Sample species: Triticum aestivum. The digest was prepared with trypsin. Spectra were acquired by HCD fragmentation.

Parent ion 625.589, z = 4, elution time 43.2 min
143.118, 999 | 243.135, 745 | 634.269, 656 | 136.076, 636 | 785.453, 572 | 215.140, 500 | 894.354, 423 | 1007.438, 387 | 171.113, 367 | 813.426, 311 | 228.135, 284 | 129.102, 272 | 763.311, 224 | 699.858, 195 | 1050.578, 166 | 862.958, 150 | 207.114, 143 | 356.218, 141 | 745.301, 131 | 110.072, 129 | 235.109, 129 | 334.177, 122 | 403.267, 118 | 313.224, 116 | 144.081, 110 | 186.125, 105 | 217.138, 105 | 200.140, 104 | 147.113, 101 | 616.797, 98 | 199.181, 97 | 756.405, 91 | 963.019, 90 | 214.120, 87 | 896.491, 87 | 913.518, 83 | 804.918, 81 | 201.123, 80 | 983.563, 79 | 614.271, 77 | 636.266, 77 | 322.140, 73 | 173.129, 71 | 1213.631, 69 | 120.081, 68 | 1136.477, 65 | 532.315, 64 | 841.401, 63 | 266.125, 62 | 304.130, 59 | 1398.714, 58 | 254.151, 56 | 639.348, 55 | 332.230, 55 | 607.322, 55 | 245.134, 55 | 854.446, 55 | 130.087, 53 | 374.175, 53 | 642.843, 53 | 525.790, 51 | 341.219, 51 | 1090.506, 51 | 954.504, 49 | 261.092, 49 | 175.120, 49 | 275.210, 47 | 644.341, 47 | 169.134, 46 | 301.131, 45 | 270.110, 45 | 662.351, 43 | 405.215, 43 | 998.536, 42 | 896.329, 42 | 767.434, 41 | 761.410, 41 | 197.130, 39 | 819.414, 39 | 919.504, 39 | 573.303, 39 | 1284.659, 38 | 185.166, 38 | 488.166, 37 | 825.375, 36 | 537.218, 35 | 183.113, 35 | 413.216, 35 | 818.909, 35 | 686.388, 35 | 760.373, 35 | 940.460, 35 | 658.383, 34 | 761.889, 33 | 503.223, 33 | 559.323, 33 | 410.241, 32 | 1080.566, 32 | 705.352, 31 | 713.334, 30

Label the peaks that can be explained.
immonium H = 110.072 | y1-H2O+ = 129.102 | y1-NH3+ = 130.087 | immonium Y = 136.076 | a2+ = 143.118 | y1+ = 147.113 | b2+ = 171.113 | internal SL-CO = 173.129 | internal SL-H2O = 183.113 | internal GK = 186.125 | a3+ = 200.140 | internal SL = 201.123 | internal YA-CO = 207.114 | internal VN = 214.120 | b3+ = 228.135 | internal YA = 235.109 | internal PGV = 254.151 | internal HQ = 266.125 | y2+ = 275.210 | internal YH = 301.131 | internal YAS-H2O = 304.130 | a4+ = 313.224 | internal YAS = 322.140 | y3+ = 332.230 | internal GIY = 334.177 | b4+ = 341.219 | y4+ = 403.267 | y11+++ = 405.215 | internal NINA = 413.216 | y10++ = 525.790 | y5+ = 532.315 | y11++ = 607.322 | y12++ = 642.843 | b7-H2O+ = 644.341 | b7+ = 662.351 | y13++ = 699.858 | y14++ = 756.405 | y8-H2O+ = 767.434 | y8+ = 785.453 | y15-NH3++ = 804.918 | y15++ = 813.426 | y16-NH3++ = 854.446 | y16++ = 862.958 | y9-NH3+ = 896.491 | y9+ = 913.518 | y17++ = 919.504 | y18-NH3++ = 954.504 | y18++ = 963.019 | y19++ = 998.536 | y10+ = 1050.578 | y11+ = 1213.631 | y12+ = 1284.659 | y13+ = 1398.714

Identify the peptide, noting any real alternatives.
{"AVGIYASLVNINAYHQPGVEAGKK": "firm"}